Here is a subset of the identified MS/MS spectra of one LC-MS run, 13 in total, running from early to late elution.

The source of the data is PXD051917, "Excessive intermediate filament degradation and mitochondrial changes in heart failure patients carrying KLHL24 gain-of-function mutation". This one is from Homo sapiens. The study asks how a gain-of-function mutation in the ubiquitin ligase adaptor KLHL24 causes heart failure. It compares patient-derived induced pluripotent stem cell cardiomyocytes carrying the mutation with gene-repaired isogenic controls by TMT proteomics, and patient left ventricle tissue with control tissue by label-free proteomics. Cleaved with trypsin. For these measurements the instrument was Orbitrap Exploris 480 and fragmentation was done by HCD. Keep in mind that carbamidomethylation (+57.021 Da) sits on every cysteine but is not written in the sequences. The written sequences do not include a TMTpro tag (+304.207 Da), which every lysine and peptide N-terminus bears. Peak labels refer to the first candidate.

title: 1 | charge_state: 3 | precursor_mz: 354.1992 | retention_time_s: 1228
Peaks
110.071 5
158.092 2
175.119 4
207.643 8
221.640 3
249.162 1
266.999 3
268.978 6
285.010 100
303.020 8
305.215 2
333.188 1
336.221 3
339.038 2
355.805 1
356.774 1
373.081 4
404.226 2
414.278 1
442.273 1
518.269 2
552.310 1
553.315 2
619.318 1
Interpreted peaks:
immonium H	110.071
y1+	175.119
b1++	221.640
y1-NH3+	158.092
cleaved tag	305.215
y4+	404.226
y5+	518.269
b1+	442.273
y3+	333.188
a1+	414.278
y6+	619.318
Top hit: HTNASAR
Probability correct: 90%
Other possibilities: none
Modified residues: only the fixed ones; Formula: C37[13C]7H74N14[15N]2O14; Cleavages seen: 5 of 6; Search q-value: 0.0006; Protein match: Actin-related protein 2/3 complex subunit 2 (ARPC2, O15144); Order not fixed by the main ion series: S5-A6

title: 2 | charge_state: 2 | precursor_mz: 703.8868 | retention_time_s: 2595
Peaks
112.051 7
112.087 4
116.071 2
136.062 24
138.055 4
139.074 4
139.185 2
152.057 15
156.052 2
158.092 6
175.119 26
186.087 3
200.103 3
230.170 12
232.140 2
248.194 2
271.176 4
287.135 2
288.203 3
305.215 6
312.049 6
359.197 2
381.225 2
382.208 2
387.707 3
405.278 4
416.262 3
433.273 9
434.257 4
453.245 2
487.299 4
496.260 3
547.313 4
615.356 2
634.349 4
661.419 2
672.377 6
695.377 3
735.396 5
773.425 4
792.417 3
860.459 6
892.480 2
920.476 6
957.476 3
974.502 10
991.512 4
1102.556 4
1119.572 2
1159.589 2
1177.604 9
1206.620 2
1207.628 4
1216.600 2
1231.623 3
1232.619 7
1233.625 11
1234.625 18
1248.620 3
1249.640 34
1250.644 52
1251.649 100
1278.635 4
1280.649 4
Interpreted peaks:
y1+	175.119
y9+	974.502
b1+	433.273
cleaved tag	305.215
y1-NH3+	158.092
b6+	920.476
y8+	860.459
y6+	672.377
b4+	735.396
immonium R-NH3	112.087
y7+	773.425
b2+	547.313
b7+	991.512
y2-NH3+	271.176
b3+	634.349
y4+	487.299
a1+	405.278
prec-NH3++	695.377
b5+	792.417
y2+	288.203
y9-NH3+	957.476
y3+	416.262
b8+	1119.572
internal TGQ	287.135
y5+	615.356
a6+	892.480
Top hit: QNSTGQAQIR
Probability correct: 99%
Other possibilities: none
Modified residues: only the fixed ones; Formula: C51[13C]7H100N18[15N]2O20; Cleavages seen: 9 of 9; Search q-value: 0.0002; Protein match: Ras GTPase-activating protein nGAP (RASAL2, Q9UJF2); Order not fixed by the main ion series: none

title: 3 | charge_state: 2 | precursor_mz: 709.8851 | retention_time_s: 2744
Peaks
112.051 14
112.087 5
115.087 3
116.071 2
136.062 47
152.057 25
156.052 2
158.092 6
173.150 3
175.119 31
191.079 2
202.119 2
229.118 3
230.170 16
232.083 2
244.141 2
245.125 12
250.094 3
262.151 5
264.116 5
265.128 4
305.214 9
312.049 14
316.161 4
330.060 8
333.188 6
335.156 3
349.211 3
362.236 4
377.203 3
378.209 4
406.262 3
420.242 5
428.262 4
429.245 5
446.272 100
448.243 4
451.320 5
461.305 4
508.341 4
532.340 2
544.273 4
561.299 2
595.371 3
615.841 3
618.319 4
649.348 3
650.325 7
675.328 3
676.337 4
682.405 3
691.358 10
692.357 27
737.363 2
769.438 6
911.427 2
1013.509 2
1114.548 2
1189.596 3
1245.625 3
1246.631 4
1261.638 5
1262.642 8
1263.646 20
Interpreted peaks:
cleaved tag	305.214
b3+	650.325
y5+	769.438
y1+	451.320
y2+	508.341
b1+	406.262
y3+	595.371
y4+	682.405
b4+	737.363
b6+	911.427
y7+	1013.509
Top hit: TEDSSSGK
Probability correct: 90%
Other possibilities: none
Modified residues: only the fixed ones; Formula: C46[13C]14H101N11[15N]4O23; Cleavages seen: 6 of 7; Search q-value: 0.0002; Protein match: Zinc finger protein 638 (ZNF638, Q14966); Order not fixed by the main ion series: E2-D3

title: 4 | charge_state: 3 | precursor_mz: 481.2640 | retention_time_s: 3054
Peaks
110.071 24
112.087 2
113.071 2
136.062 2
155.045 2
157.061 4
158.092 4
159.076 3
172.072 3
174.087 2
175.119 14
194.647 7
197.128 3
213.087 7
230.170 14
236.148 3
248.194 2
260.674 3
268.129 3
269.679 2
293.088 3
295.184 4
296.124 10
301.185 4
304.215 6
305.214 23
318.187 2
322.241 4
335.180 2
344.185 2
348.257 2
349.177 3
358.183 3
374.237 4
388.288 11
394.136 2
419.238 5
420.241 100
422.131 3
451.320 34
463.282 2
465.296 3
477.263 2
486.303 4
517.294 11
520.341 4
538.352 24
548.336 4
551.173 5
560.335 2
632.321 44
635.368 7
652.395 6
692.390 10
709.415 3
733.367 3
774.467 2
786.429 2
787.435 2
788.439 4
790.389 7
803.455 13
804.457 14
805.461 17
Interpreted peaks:
b1+	420.241
b3+	632.321
y1+	451.320
y2+	538.352
cleaved tag	305.214
b2+	517.294
y4-NH3+	692.390
b5+	790.389
internal PD	213.087
y3-NH3+	635.368
y3+	652.395
y2-H2O+	520.341
y2-H2O++	260.674
internal GN	172.072
internal TG	159.076
b4+	733.367
y4+	709.415
y2++	269.679
y3-NH3++	318.187
Top hit: DPDTGNSK
Probability correct: 99%
Other possibilities: none
Modified residues: only the fixed ones; Formula: C48[13C]14H102N12[15N]4O22; Cleavages seen: 7 of 7; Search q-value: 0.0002; Protein match: Splicing factor 3B subunit 4 (SF3B4, Q15427); Order not fixed by the main ion series: none

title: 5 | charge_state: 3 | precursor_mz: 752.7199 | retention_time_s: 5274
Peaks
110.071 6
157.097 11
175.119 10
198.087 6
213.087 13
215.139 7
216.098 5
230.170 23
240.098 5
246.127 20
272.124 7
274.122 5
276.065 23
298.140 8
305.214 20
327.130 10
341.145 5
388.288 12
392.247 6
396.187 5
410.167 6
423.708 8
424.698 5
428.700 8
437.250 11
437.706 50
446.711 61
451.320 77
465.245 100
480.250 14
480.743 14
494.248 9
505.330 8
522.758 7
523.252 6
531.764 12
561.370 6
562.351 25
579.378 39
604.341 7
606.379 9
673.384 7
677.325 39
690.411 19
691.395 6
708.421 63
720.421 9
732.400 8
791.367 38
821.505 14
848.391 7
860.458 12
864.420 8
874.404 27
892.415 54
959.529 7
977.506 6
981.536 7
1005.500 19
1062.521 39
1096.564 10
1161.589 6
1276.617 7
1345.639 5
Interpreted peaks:
cleaved tag	305.214
y7+	860.458
y1+	175.119
b4+	720.421
b3+	606.379
b2+	505.330
y6+	732.400
y5+	604.341
y8+	959.529
b1+	392.247
Top hit: SLTNSETEMVQQTQSLR
Probability correct: 90%
Other possibilities: none
Modified residues: only the fixed ones; Formula: C86[13C]7H159N25[15N]2O35S; Cleavages seen: 9 of 16; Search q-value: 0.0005; Protein match: Tripartite motif-containing protein 5 (TRIM5, Q9C035); Order not fixed by the main ion series: S5-M9, T13-L16

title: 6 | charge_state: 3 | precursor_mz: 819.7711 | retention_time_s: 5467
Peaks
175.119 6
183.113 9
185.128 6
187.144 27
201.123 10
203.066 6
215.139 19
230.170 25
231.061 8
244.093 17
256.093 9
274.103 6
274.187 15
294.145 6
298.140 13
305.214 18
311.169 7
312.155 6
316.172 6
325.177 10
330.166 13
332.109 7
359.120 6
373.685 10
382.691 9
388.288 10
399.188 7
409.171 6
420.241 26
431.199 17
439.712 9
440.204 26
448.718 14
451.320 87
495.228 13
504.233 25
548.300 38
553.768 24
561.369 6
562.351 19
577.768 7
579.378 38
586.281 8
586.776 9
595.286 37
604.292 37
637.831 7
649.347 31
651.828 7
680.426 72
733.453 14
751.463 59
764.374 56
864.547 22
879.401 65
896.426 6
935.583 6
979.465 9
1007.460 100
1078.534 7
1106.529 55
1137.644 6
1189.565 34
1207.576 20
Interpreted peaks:
b6+	1007.460
y1+	451.320
y3+	680.426
b5+	879.401
y4+	751.463
b4+	764.374
b7+	1106.529
b2+	548.300
y2+	579.378
b8-H2O+	1189.565
b3+	649.347
internal TI-CO	187.144
b1+	420.241
y5+	864.547
b8+	1207.576
internal TI	215.139
y2-NH3+	562.351
cleaved tag	305.214
internal DQ	244.093
y4-H2O+	733.453
internal TID	330.166
internal VT	201.123
internal VT-H2O	183.113
a6+	979.465
internal DSA-H2O	256.093
internal DD	231.061
internal TDD	332.109
a7+	1078.534
internal AL	185.128
y2-H2O+	561.369
internal DS	203.066
y8+	1137.644
y6+	935.583
internal TID-H2O	312.155
internal DDQ	359.120
internal DSA	274.103
Top hit: DQTDDQVTIDSALATQK
Probability correct: 99%
Other possibilities: none
Modified residues: only the fixed ones; Formula: C91[13C]14H175N23[15N]4O39; Cleavages seen: 15 of 16; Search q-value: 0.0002; Protein match: Isocitrate dehydrogenase [NADP], mitochondrial (IDH2, P48735); Order not fixed by the main ion series: D10-S11

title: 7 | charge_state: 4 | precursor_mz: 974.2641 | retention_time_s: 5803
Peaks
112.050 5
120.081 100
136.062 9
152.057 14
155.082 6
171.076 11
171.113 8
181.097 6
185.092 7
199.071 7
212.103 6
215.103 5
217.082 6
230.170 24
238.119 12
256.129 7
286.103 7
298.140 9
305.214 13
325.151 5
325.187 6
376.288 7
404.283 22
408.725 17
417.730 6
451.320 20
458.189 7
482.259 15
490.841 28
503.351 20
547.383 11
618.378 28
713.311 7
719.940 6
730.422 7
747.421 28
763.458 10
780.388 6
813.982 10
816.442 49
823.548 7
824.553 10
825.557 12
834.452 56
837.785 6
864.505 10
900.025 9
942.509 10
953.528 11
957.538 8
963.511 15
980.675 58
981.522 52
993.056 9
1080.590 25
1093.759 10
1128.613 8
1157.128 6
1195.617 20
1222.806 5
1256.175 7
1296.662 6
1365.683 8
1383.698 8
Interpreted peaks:
immonium F	120.081
y3+	980.675
b5+	834.452
b6+	981.522
b5-H2O+	816.442
b4+	747.421
y3++	490.841
b3+	618.378
b7+	1080.590
b1+	404.283
b2+	503.351
y1+	451.320
b8+	1195.617
b6-H2O+	963.511
cleaved tag	305.214
internal PTG-H2O	238.119
y4++	547.383
a6+	953.528
y9++	813.982
y10++	864.505
y4+	1093.759
y8++	763.458
y13++	993.056
y11++	900.025
y16++	1128.613
y12++	957.538
b10-H2O+	1365.683
b10+	1383.698
internal PSSAD	458.189
a1+	376.288
internal ES-H2O	199.071
y19++	1256.175
internal SP	185.092
internal PTG	256.129
y17++	1157.128
internal GP	155.082
b9+	1296.662
y19+++	837.785
y7++	719.940
internal ES	217.082
y5+	1222.806
internal VD	215.103
Top hit: VVDESFVDTSPTGPSSADATTSSEELPKK
Probability correct: 99%
Other possibilities: none
Modified residues: only the fixed ones; Formula: C150[13C]21H276N34[15N]6O61; Cleavages seen: 23 of 28; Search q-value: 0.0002; Protein match: DNA-directed RNA polymerase III subunit RPC8 (POLR3H, Q9Y535); Order not fixed by the main ion series: P11-T12, P14-S16, S23-E24, P27-K28

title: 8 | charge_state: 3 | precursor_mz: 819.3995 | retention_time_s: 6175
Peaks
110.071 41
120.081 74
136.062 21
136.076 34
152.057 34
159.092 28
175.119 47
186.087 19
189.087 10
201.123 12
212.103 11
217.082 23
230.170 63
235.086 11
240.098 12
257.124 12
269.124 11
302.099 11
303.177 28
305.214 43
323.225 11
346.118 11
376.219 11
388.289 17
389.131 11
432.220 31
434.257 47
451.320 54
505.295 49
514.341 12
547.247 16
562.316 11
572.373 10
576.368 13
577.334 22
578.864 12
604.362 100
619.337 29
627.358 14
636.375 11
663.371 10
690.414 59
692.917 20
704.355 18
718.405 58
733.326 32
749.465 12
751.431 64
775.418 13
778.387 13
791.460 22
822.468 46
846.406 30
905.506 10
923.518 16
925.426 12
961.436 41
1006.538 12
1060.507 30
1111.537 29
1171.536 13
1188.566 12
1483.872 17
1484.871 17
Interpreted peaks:
b3+	604.362
immonium F	120.081
b4+	751.431
b2+	505.295
b1+	434.257
y1+	175.119
b5+	822.468
cleaved tag	305.214
y7+	961.436
y5+	733.326
y3+	432.220
y6+	846.406
y8+	1060.507
y2+	303.177
immonium W	159.092
internal GQ	186.087
y4+	547.247
b6+	923.518
a3+	576.368
y9-NH3+	1171.536
y9+	1188.566
internal QQ	257.124
internal CGQ	346.118
b6-H2O+	905.506
Top hit: EAVFATCGQQVDIWDEQR
Probability correct: 99%
Other possibilities: none
Modified residues: only the fixed ones; Formula: C100[13C]7H163N27[15N]2O35S; Cleavages seen: 15 of 17; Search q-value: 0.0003; Protein match: DDB1- and CUL4-associated factor 13 (DCAF13, Q9NV06); Order not fixed by the main ion series: C7-Q9

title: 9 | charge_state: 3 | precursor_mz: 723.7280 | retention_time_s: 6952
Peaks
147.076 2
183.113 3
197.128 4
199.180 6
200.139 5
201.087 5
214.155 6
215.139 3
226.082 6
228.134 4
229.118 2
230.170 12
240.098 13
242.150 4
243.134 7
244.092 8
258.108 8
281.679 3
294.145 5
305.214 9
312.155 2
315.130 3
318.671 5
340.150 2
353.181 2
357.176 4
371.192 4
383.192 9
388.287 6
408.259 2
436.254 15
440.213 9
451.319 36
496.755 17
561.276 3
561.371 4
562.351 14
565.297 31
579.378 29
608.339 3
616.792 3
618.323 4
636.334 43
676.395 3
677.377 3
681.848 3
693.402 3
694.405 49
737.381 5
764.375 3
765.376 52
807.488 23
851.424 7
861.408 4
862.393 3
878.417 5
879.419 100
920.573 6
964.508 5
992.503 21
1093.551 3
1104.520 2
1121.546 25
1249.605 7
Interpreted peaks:
b5+	879.419
b4+	765.376
y3+	694.405
b3+	636.334
y1+	451.319
b2+	565.297
y2+	579.378
b7+	1121.546
y4+	807.488
b6+	992.503
b1+	436.254
y2-NH3+	562.351
internal EQ-H2O	240.098
cleaved tag	305.214
internal EQ	258.108
internal EN	244.092
internal LE	243.134
b8+	1249.605
a5+	851.424
internal QL-CO	214.155
internal EN-H2O	226.082
y5+	920.573
a6+	964.508
internal EA	201.087
internal NL-CO	200.139
a4+	737.381
internal LEQ	371.192
b3-H2O+	618.323
internal QL	242.150
internal NL	228.134
b5-H2O+	861.408
y2-H2O+	561.371
internal ENL	357.176
y3-NH3+	677.377
y3-H2O+	676.395
b5-NH3+	862.393
a7+	1093.551
internal LE-CO	215.139
internal AEN	315.130
a3+	608.339
y2-NH3++	281.679
a1+	408.259
internal ID	229.118
b7-NH3+	1104.520
internal LEQ-H2O	353.181
Top hit: MEAENLEQLIDQK
Probability correct: 99%
Other possibilities: none
Modified residues: only the fixed ones; Formula: C81[13C]14H159N19[15N]4O31S; Cleavages seen: 12 of 12; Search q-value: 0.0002; Protein match: Laminin subunit gamma-1 (LAMC1, P11047); Order not fixed by the main ion series: none

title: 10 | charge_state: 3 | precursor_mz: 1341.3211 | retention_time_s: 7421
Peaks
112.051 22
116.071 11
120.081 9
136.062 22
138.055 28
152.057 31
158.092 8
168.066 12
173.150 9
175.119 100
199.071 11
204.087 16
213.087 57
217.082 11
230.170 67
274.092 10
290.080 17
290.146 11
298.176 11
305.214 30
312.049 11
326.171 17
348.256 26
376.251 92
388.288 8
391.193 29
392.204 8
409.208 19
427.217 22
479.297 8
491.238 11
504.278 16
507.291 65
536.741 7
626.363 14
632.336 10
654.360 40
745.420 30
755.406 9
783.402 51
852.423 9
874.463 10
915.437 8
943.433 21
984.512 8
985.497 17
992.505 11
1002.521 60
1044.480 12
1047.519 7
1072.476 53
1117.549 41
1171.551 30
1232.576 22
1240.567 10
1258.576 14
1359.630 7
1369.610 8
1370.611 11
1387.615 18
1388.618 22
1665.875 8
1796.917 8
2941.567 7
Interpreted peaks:
y1+	175.119
b1+	376.251
b2+	507.291
y8+	1002.521
internal PD	213.087
b6+	1072.476
b4+	783.402
y9+	1117.549
b3+	654.360
y6+	745.420
cleaved tag	305.214
b7+	1171.551
y3+	391.193
a1+	348.256
b9+ isotope	1388.618
y10+	1232.576
internal PDIT	427.217
b5+	943.433
b9+	1387.615
internal PDI	326.171
y8-NH3+	985.497
internal EC	290.080
y4+	504.278
a3+	626.363
b8+	1258.576
a6+	1044.480
internal SE-H2O	199.071
b9-H2O+ isotope	1370.611
y2+	290.146
internal SE	217.082
y7+	874.463
y5+	632.336
b8-H2O+	1240.567
a4+	755.406
immonium F	120.081
y8-H2O+	984.512
y1-NH3+	158.092
a2+	479.297
a5+	915.437
b9-H2O+	1369.610
a9+	1359.630
Top hit: AMFECEVSEPDITVQWMKDDQELQITDR
Probability correct: 99%
Other possibilities: none
Modified residues: only the fixed ones; Formula: C161[13C]14H275N39[15N]4O58S3; Cleavages seen: 19 of 27; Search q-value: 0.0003; Protein match: Titin (TTN, Q8WZ42); Order not fixed by the main ion series: P10-K18

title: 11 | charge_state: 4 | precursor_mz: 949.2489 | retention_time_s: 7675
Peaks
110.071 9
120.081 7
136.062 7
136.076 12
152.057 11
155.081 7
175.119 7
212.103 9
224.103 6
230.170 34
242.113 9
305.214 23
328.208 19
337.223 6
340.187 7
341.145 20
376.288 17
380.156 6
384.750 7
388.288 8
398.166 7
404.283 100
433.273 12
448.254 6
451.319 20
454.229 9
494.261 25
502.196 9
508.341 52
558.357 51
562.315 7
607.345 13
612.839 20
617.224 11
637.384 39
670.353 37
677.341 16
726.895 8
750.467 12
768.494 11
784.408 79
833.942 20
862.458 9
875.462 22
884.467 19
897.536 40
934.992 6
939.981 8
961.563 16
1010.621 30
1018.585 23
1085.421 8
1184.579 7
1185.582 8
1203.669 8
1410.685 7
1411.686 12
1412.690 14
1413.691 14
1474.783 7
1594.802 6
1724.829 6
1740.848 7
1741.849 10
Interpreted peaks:
b1+	404.283
y2+	508.341
b3+	558.357
b6+	897.536
y3+	637.384
b7+	1010.621
internal PGPLE	494.261
y7+	1018.585
cleaved tag	305.214
y1+	451.319
internal DAGP	341.145
a1+	376.288
y6+	961.563
internal PGPLEI	607.345
y4+	750.467
internal PSGMED	617.224
b5+	768.494
internal GPG	212.103
internal PSGME	502.196
internal PSG	242.113
internal PNLE	454.229
y9+	1203.669
internal PLE	340.187
internal PSG-H2O	224.103
Top hit: VPGPLEIPSGMEDAGPGADIIGVNGQGPNLEGK
Probability correct: 90%
Other possibilities: none
Modified residues: only the fixed ones; Formula: C153[13C]14H271N39[15N]4O54S; Cleavages seen: 12 of 32; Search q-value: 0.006; Protein match: Nestin (NES, P48681); Order not fixed by the main ion series: P2-G3, P4-L5, P8-N24, G25-Q26, P28-N29

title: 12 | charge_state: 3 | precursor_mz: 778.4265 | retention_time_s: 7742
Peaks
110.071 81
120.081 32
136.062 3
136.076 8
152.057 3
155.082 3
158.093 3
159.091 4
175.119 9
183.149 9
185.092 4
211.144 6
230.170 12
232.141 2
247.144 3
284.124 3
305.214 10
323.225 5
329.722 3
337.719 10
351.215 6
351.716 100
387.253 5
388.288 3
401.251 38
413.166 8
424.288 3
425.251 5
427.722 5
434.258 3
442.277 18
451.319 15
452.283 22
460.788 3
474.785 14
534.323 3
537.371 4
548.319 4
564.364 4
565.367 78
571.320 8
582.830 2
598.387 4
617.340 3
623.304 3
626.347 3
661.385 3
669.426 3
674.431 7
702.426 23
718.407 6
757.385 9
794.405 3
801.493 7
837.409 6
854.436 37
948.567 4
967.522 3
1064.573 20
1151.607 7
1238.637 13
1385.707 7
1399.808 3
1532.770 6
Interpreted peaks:
b3++	351.716
immonium H	110.071
b2+	565.367
b4++	401.251
y8+	854.436
immonium F	120.081
b3+	702.426
b1+	452.283
y10+	1064.573
y4+	442.277
b5++	474.785
y12+	1238.637
cleaved tag	305.214
internal PL-CO	183.149
y1+	175.119
y7+	757.385
y5+	571.320
internal PGEE	413.166
a3+	674.431
y13+	1385.707
b4+	801.493
y11+	1151.607
y14+	1532.770
internal PL	211.144
y8-NH3+	837.409
y8++	427.722
y4-NH3+	425.251
a2+	537.371
b6++	548.319
b5+	948.567
internal SP	185.092
a1+	424.288
y9+	967.522
internal PGE	284.124
internal VF	247.144
internal PLPGEE	623.304
internal PG	155.082
y1-NH3+	158.093
b8-H2O++	626.347
y2+	232.141
b7-H2O++	582.830
Top hit: FLHVFFSSPLPGEEPIGR
Probability correct: 99%
Other possibilities: none
Modified residues: only the fixed ones; Formula: C105[13C]7H166N24[15N]2O28; Cleavages seen: 15 of 17; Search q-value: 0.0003; Protein match: E3 ubiquitin-protein ligase TRIP12 (TRIP12, Q14669); Order not fixed by the main ion series: G12-E13, P15-I16

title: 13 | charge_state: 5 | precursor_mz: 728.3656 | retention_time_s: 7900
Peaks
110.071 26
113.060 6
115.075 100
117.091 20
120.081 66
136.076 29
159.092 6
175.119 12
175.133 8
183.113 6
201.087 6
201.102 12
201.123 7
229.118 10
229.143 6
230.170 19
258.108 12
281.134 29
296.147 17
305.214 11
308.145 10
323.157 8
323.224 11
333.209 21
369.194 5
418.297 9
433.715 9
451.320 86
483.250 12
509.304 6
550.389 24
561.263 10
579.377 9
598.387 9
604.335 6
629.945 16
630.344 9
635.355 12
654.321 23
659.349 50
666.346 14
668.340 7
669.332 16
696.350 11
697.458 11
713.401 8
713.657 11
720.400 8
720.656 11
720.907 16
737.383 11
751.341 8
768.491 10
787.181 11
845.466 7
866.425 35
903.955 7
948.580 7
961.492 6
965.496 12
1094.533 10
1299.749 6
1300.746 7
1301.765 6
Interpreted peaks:
y1+	451.320
immonium F	120.081
b5+	866.425
immonium Y	136.076
y2+	550.389
b3+	666.346
b6+	965.496
y3+	697.458
b4+	737.383
cleaved tag	305.214
b7+	1094.533
y4+	768.491
a2+	509.304
Top hit: MTEAEVEQLLAGQEDANGCINYEAFVK
Probability correct: 90%
Other possibilities: none
Modified residues: only the fixed ones; Formula: C145[13C]14H251N35[15N]4O53S2; Cleavages seen: 9 of 26; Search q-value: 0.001; Protein match: Myosin light chain 4 (MYL4, P12829); Order not fixed by the main ion series: M1-E3, Q8-E23